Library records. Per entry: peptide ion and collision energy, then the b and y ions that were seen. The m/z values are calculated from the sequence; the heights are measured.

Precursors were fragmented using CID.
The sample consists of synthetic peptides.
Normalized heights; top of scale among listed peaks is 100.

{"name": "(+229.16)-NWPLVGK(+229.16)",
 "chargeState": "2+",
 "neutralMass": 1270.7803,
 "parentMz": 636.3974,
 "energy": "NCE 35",
 "masses": [742.502, 530.292, 344.213, 433.297, 928.582, 532.366, 627.345, 839.498, 740.429, 376.276, 645.450, 896.519, 464.795],
 "heights": [100, 51, 37, 30, 17, 16, 15, 13, 9, 6, 6, 2, 1],
 "label": ["y5", "b2", "b1", "y2", "y6", "y3", "b3", "b5", "b4", "y1", "y4", "b6", "y6++"]}

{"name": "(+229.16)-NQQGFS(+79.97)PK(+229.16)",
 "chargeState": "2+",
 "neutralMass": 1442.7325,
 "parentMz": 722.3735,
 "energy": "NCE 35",
 "masses": [473.328, 472.272, 376.276, 657.352, 804.420, 600.330, 640.327, 844.417, 344.213, 971.419, 972.475, 1068.471],
 "heights": [100, 8, 7, 6, 6, 5, 4, 3, 2, 2, 1, 1],
 "label": ["y2", "b2", "y1", "b4", "b5", "b3", "y3", "y5", "b1", "b6", "y6", "b7"]}

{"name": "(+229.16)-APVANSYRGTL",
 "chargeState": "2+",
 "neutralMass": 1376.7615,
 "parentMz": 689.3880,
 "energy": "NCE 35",
 "masses": [1077.569, 301.207, 544.806, 881.448, 623.841, 497.328, 568.366, 769.441, 932.504, 609.336, 682.409, 810.410, 539.288, 573.317, 980.516, 696.367, 398.260, 446.272],
 "heights": [100, 31, 28, 11, 10, 7, 7, 7, 7, 6, 5, 5, 4, 3, 3, 2, 1, 1],
 "label": ["y10", "b1", "b8++", "y8", "b10++", "b3", "b4", "b6", "b7", "y5", "b5", "y7", "y10++", "b9++", "y9", "y6", "b2", "y4"]}

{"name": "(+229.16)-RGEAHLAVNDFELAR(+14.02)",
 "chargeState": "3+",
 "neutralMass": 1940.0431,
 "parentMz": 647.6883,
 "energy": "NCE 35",
 "masses": [893.515, 482.780, 390.719, 447.261, 878.437, 532.314, 1048.542, 589.336, 977.505, 784.905, 764.394, 780.431, 876.965, 286.671, 572.335, 382.701, 502.298, 720.383, 841.447, 373.256, 581.317, 1161.626, 685.365, 322.190, 439.722, 189.135, 643.372, 778.397, 251.653, 386.271, 489.256, 260.172, 443.293, 524.775, 964.553, 1063.621],
 "heights": [100, 92, 52, 50, 49, 43, 29, 27, 26, 23, 14, 14, 10, 9, 8, 7, 7, 7, 7, 6, 6, 6, 5, 4, 4, 3, 3, 3, 2, 2, 2, 1, 1, 1, 1, 1],
 "label": ["b6", "b7++", "b5++", "b6++", "y7", "b8++", "y9", "b9++", "y8", "b12++", "y6", "b5", "b14++", "b3++", "b3", "y6++", "y4", "b11++", "b13++", "y3", "y10++", "y10", "y12++", "b4++", "y7++", "y1", "b4", "y14++", "y4++", "b1", "y8++", "y2", "b2", "y9++", "b7", "b8"]}

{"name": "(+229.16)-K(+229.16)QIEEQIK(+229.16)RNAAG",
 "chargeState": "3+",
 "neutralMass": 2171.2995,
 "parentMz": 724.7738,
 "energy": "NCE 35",
 "masses": [608.354, 543.833, 672.875, 957.613, 1086.658, 958.600, 479.803, 587.428, 828.571, 664.403, 358.247, 414.789, 488.258, 793.447, 843.032, 845.515, 921.082, 1215.701, 978.104, 1327.799, 1344.743, 294.218, 1013.622, 1214.714],
 "heights": [100, 96, 62, 58, 38, 33, 29, 25, 25, 21, 12, 12, 12, 12, 12, 12, 12, 12, 8, 8, 8, 4, 4, 4],
 "label": ["y9++", "y8++", "y10++", "b4", "y8", "y7", "y7++", "b1", "b3", "b7++", "b2++", "b3++", "y5", "y12++", "b8++", "y6", "b9++", "y9", "b10++", "b7", "y10", "b1++", "b11++", "b6"]}

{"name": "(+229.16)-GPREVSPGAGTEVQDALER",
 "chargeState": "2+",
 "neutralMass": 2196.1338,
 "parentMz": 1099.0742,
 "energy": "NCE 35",
 "masses": [1709.866, 488.283, 855.489, 1367.712, 830.437, 1342.660, 1012.018, 1080.600, 890.955, 1060.527, 1528.760, 947.497, 684.359, 1429.692, 669.388, 1009.563, 1594.839, 540.346, 768.457, 955.982, 1117.548, 1466.780, 1657.803, 603.310, 733.894, 797.923, 1188.585, 952.541, 959.479, 1245.607, 1780.903, 569.314, 731.368, 1137.621, 1238.669, 1893.987, 417.246, 671.833, 715.350, 907.456],
 "heights": [100, 74, 40, 22, 20, 19, 18, 18, 17, 12, 11, 9, 8, 8, 7, 6, 6, 5, 5, 5, 5, 5, 5, 4, 4, 4, 4, 3, 3, 3, 3, 2, 2, 2, 2, 2, 1, 1, 1, 1],
 "label": ["b15", "y4", "b6", "b12", "y7", "y13", "b18++", "b9", "b16++", "y9", "y15", "b17++", "b12++", "y14", "b4", "b8", "b14", "b3", "b5", "y18++", "y10", "b13", "y16", "y5", "b13++", "b14++", "y11", "b7", "y8", "y12", "b16", "b10++", "y6", "b10", "b11", "b17", "y3", "y13++", "y14++", "y17++"]}

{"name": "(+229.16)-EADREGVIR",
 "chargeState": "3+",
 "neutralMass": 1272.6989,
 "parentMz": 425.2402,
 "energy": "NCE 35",
 "masses": [365.222, 550.301, 545.277, 493.759, 444.293, 458.254, 175.119, 573.336, 351.193, 359.213, 288.203, 415.714, 387.271, 430.250, 287.171, 986.510],
 "heights": [100, 45, 44, 39, 24, 19, 17, 16, 13, 9, 6, 6, 5, 4, 2, 2],
 "label": ["y6++", "b8++", "b3", "b7++", "y4", "y8++", "y1", "y5", "b4++", "b1", "y2", "b5++", "y3", "b2", "y5++", "b7"]}

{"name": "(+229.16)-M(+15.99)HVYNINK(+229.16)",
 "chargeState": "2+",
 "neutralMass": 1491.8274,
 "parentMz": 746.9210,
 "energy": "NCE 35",
 "masses": [880.509, 613.333, 717.446, 1116.636, 490.319, 979.577, 376.276, 1117.566, 603.403, 377.206, 558.822, 1003.523, 514.265, 776.396, 890.439, 559.287, 388.702, 359.226, 502.265, 440.758, 445.723],
 "heights": [100, 60, 53, 48, 42, 42, 37, 27, 22, 19, 17, 17, 16, 12, 12, 10, 4, 2, 2, 1, 1],
 "label": ["y5", "b3", "y4", "y7", "y2", "y6", "y1", "b7", "y3", "b1", "y7++", "b6", "b2", "b4", "b5", "b7++", "b4++", "y4++", "b6++", "y5++", "b5++"]}

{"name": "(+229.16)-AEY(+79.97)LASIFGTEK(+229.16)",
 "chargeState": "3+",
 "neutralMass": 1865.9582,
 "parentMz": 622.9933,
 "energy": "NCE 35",
 "masses": [376.276, 606.366, 663.387, 597.850, 505.318, 405.732, 810.456, 1057.517, 505.790, 857.401, 944.433, 673.280, 462.274, 1204.585, 786.364, 541.308, 430.250, 253.163, 303.687, 332.197, 719.365, 783.886, 301.207, 923.540],
 "heights": [100, 53, 52, 41, 39, 27, 27, 24, 19, 19, 19, 14, 11, 10, 7, 6, 3, 2, 2, 2, 2, 2, 1, 1],
 "label": ["y1", "y3", "y4", "y9++", "y2", "y5++", "y5", "b7", "y7++", "b5", "b6", "b3", "y6++", "b8", "b4", "y8++", "b2", "y2++", "y3++", "y4++", "y10++", "y11++", "b1", "y6"]}